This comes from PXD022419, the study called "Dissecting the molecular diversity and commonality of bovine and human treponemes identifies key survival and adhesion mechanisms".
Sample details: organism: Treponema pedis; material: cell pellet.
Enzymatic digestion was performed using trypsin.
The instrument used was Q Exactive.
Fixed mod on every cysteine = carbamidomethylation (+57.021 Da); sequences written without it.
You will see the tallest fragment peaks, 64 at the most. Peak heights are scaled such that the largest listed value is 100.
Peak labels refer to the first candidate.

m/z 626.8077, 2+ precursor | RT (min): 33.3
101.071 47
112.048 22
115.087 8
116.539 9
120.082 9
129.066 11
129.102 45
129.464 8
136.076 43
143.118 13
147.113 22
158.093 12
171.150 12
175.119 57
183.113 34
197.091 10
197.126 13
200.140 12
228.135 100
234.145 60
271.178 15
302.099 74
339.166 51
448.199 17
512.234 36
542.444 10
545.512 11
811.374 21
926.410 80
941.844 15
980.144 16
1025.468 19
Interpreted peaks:
y(1)	147.113
y(2)	234.145
y(4)	512.234
y(8)	926.410
y(9)	1025.468
b(2)	129.066
b(3)	228.135
y(1)-H2O	129.102
a(2)	101.071
a(3)	200.140
DGE internal	302.099
Y immonium	136.076
Likeliest peptide: GAVVDGEIYDSK, 0.99
Monoisotopic mass: 1251.5983 Da
Precursor mass error: +2.0 ppm
Explained intensity: 60%
Observed mass: 1251.601 Da